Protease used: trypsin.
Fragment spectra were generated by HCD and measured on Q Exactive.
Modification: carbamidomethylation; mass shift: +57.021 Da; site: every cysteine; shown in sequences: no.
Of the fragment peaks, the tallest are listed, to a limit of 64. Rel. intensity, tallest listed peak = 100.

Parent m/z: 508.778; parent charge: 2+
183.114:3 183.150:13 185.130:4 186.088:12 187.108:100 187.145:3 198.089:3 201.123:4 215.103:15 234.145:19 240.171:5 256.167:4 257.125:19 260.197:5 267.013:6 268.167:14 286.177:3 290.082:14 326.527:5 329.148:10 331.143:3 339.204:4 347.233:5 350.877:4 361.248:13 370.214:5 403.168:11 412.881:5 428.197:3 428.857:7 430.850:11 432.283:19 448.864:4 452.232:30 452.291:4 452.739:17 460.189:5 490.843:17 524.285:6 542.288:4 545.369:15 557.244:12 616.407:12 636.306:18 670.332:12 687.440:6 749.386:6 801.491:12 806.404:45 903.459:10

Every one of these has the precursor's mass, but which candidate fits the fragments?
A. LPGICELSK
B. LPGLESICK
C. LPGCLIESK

A, that is, LPGICELSK.

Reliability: 99%
Ion assignments:
- a2, 183.150
- y2, 234.145
- a3, 240.171
- b3, 268.167
- GIC internal, 331.143
- y3, 347.233
- ICE internal, 403.168
- PGIC internal, 428.197
- y8²⁺, 452.232
- GICE internal, 460.189
- y5, 636.306
- b6, 670.332
- y6, 749.386
- y7, 806.404
- y8, 903.459